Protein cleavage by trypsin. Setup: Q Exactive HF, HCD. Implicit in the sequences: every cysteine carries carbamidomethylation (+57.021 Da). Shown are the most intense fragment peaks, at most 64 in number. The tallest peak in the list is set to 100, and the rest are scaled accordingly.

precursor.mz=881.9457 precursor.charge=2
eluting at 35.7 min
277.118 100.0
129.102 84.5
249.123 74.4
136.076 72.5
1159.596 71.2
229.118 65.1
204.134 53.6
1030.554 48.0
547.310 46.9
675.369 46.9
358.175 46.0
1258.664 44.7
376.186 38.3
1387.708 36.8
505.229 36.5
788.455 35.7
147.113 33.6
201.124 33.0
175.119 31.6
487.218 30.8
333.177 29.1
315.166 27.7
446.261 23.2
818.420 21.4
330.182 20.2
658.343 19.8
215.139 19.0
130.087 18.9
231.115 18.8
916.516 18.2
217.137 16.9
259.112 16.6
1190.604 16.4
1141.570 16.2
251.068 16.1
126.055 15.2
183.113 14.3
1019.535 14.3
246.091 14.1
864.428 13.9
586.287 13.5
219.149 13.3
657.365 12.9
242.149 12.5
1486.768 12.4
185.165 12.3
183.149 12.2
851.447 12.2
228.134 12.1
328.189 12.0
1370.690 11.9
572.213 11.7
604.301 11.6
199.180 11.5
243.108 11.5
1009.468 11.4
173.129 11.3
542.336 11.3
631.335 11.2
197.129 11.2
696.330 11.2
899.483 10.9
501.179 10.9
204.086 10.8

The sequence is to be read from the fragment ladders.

The 2+ precursor ion, m/z 881.9457, has neutral mass 1761.877 Da.

y ladder, read from the C-terminal end, beginning with water plus a proton (19.018):
y1 147.113: +128.095 = K
y2 204.134: +57.021 = G
y3 333.177: +129.043 = E
y4 446.261: +113.084 = L/I
y5 547.310: +101.049 = T
y6 675.369: +128.059 = Q
y7 788.455: +113.086 = L/I
y8 916.516: +128.061 = Q
y9 1030.554: +114.038 = N
y10 1159.596: +129.042 = E
y11 1258.664: +99.068 = V
y12 1387.708: +129.044 = E
y13 1486.768: +99.060 = V
Delta mass, final y ion to intact peptide (MH+): 276.12 = maybe E + F; order not shown

Beginning at a proton (1.007), read the b ions from the N-terminus:
b2 277.118: +276.111 = maybe E + F; order not shown
b3 376.186: +99.068 = V
b4 505.229: +129.043 = E
b5 604.301: +99.072 = V

These steps get as far as <gap 276.111>VEVENQLQTLEGK, leaving the gaps open. Each L may be isoleucine.

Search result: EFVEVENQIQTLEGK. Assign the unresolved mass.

276.111 = EF (calculated 276.111)
Total: 1761.878 Da calculated, 1761.877 Da from the precursor.

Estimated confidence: 0.99
Assigned peaks:
y_1-H2O	129.102
y_1-NH3	130.087
y_1	147.113
TL-H2O internal	197.129
VE-CO internal	201.124
y_2	204.134
TL internal	215.139
VE internal	229.118
QI internal	242.149
NQ internal	243.108
a_2	249.123
b_2-H2O	259.112
b_2	277.118
y_3-H2O	315.166
VEV internal	328.189
y_3	333.177
b_3-H2O	358.175
b_3	376.186
y_4	446.261
b_4-H2O	487.218
b_4	505.229
y_5	547.310
b_5-H2O	586.287
b_5	604.301
y_6-NH3	658.343
y_6	675.369
y_7	788.455
y_8-NH3	899.483
y_8	916.516
y_9	1030.554
y_10	1159.596
y_11	1258.664
y_12-NH3	1370.690
y_12	1387.708
y_13	1486.768